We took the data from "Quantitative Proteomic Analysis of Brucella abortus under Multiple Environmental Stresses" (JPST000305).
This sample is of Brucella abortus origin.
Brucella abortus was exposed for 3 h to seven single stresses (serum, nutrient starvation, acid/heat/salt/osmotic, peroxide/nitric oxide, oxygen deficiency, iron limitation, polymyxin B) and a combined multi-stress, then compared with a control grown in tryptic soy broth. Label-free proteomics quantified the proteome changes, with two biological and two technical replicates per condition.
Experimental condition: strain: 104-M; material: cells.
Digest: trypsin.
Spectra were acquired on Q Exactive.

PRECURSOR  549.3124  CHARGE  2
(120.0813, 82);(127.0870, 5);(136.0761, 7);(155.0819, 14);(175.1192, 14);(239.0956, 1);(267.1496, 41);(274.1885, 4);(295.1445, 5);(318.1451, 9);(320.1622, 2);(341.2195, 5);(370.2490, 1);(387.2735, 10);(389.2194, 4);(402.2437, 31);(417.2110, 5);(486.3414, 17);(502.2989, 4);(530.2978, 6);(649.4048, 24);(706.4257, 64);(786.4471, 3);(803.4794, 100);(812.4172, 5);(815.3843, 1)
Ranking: {"FFPGYVLVR": 0.99}
Formula: C56H80N12O11; Intensity explained: 96%; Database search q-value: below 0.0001; Source protein: Transcription termination/antitermination protein NusG (nusG, Q57CP3); Observed mass: 1096.610 Da
Peak assignments: y1 175.1192; y2 274.1885; y3 387.2735; y4 486.3414; y5 649.4048; y6 706.4257; y7 803.4794; y7²⁺ 402.2437; b2 295.1445; y3-NH3 370.2490; y7-NH3 786.4471; a2 267.1496; int. PG-CO 127.0870; int. PG 155.0819; int. PGY 318.1451; int. GYV 320.1622; int. PGYV 417.2110; int. PGYVL 530.2978; immonium F 120.0813; immonium Y 136.0761